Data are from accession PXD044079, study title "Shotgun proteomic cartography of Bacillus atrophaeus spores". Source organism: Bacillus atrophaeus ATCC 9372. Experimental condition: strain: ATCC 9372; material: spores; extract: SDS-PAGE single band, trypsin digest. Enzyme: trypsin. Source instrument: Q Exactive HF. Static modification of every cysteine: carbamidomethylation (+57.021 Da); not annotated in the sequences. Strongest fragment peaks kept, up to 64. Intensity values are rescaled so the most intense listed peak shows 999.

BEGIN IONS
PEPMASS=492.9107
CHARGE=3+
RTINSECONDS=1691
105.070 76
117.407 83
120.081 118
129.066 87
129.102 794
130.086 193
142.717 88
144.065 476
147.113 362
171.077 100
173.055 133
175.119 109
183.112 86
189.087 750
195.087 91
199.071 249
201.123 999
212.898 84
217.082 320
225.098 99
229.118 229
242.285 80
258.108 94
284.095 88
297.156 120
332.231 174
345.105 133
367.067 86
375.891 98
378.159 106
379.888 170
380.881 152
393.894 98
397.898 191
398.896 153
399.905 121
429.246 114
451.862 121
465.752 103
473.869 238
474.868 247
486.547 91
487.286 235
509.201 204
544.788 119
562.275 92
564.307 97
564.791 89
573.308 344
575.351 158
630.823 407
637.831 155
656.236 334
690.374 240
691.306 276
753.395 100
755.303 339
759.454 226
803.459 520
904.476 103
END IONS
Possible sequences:
* DTDGDGILDKDGKK (very strong, 99%)
Modifications: none; Formula: C60H101N17O26; Monoisotopic mass: 1475.7104 Da; Precursor error: -0.1 ppm; Intensity explained: 42%; Bond coverage: 8 of 13; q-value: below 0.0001; Source protein: AppA (BATR1942_03325, A0ABM5LVI0); Residues: 367-380; Species: Bacillus atrophaeus; Measured neutral mass: 1475.710 Da; Stretches of unproven order: D1-T2, G4-D5, G6-I7, K10-D11, G12-K13
Annotation: y(1)-H2O 129.102, y(1)-NH3 130.086, y(1) 147.113, a(2) 189.087, b(2)-H2O 199.071, b(2) 217.082, y(3) 332.231, internal DGDG 345.105, y(4)-H2O 429.246, y(9)++ 487.286, y(11)-H2O++ 564.307, y(11)-NH3++ 564.791, y(11)++ 573.308, y(5) 575.351, y(12)++ 630.823, y(6) 690.374, y(7) 803.459